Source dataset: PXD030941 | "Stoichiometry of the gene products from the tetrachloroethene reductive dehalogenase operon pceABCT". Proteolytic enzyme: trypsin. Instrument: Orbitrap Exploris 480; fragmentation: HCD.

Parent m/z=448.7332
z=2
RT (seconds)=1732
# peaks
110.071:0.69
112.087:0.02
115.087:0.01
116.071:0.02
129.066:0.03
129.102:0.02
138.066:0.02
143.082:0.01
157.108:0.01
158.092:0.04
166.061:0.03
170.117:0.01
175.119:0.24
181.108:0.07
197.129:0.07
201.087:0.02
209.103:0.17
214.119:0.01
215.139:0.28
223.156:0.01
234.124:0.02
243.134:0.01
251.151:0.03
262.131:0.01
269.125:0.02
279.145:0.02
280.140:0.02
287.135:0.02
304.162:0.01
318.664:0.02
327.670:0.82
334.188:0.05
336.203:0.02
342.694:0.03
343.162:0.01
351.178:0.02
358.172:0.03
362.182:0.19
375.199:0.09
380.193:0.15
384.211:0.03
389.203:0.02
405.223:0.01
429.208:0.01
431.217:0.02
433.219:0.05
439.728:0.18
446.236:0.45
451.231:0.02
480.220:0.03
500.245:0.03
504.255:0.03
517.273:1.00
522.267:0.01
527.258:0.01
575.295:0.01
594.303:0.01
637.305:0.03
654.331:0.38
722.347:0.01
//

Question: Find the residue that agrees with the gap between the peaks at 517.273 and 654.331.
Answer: That is a gap of 137.058, so it matches histidine (H) (residue mass 137.059).

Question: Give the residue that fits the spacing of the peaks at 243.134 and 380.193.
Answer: The match is histidine (H): gap 137.059, residue mass 137.059.

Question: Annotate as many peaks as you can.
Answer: 110.071 -> imm H, 112.087 -> imm R-NH3, 115.087 -> internal AA-CO, 143.082 -> internal AA, 157.108 -> y1-H2O+, 158.092 -> y1-NH3+, 175.119 -> y1+, 181.108 -> internal HA-CO, 201.087 -> internal AE, 209.103 -> internal HA, 214.119 -> internal AAA, 215.139 -> a2+, 223.156 -> internal IH-CO, 243.134 -> b2+, 251.151 -> internal IH, 280.140 -> internal HAA, 287.135 -> y2-NH3+, 304.162 -> y2+, 318.664 -> y6-H2O++, 327.670 -> y6++, 343.162 -> internal AAAE, 351.178 -> internal HAAA, 358.172 -> y3-NH3+, 362.182 -> b3-H2O+, 375.199 -> y3+, 380.193 -> b3+, 384.211 -> y7++, 429.208 -> y4-NH3+, 433.219 -> b4-H2O+, 439.728 -> precursor-H2O++, 446.236 -> y4+, 451.231 -> b4+, 500.245 -> y5-NH3+, 504.255 -> b5-H2O+, 517.273 -> y5+, 522.267 -> b5+, 575.295 -> b6-H2O+, 637.305 -> y6-NH3+, 654.331 -> y6+, 722.347 -> b7+

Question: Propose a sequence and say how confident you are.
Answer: EIHAAAER
Match probability: 99%

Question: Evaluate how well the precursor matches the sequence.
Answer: m/z calculated: 448.7329. Resulting error: +0.7 ppm.